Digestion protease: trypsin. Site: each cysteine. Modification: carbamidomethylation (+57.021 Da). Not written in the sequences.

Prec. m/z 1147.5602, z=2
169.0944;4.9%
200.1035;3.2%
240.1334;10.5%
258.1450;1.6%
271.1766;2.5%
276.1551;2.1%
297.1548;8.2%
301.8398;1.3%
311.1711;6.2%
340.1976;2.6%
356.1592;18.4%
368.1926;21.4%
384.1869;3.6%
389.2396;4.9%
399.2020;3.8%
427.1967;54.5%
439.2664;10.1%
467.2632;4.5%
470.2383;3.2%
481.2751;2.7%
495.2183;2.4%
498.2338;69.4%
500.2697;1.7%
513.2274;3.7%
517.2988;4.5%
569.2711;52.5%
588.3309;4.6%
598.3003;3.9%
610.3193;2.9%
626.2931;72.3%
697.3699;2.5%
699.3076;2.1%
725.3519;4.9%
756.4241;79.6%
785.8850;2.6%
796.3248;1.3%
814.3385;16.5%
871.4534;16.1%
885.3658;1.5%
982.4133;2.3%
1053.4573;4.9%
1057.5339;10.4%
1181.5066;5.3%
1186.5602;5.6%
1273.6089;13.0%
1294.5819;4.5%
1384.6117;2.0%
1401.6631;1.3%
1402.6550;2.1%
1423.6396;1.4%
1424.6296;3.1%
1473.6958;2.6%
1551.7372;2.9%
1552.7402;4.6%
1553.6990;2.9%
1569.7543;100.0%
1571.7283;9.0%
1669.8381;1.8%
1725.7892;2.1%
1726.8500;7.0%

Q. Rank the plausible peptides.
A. (pyro)-QFPAAAGVPAQSEWDPAAQLEK, almost certain

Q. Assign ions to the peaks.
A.
200.1035 int. AQ
240.1334 int. PAA
258.1450 y(2)-H2O
276.1551 y(2)
297.1548 int. PAQ
311.1711 int. PAAA
356.1592 b(3)
368.1926 int. PAAQ
384.1869 int. PAQS
389.2396 y(3)
399.2020 a(4)
427.1967 b(4)
467.2632 int. PAAAGV
470.2383 a(5)
481.2751 int. PAAQL
498.2338 b(5)
500.2697 y(4)-NH3
513.2274 int. PAQSE
517.2988 y(4)
569.2711 b(6)
588.3309 y(5)
598.3003 a(7)
610.3193 int. PAAQLE
626.2931 b(7)
697.3699 a(8)
699.3076 int. PAQSEW
725.3519 b(8)
756.4241 y(7)
871.4534 y(8)
1057.5339 y(9)
1186.5602 y(10)
1273.6089 y(11)
1401.6631 y(12)
1402.6550 y(12) isotope
1551.7372 y(14)-H2O
1552.7402 y(14)-NH3
1569.7543 y(14)

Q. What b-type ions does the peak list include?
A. b3, b4, b5, b6, b7 and b8.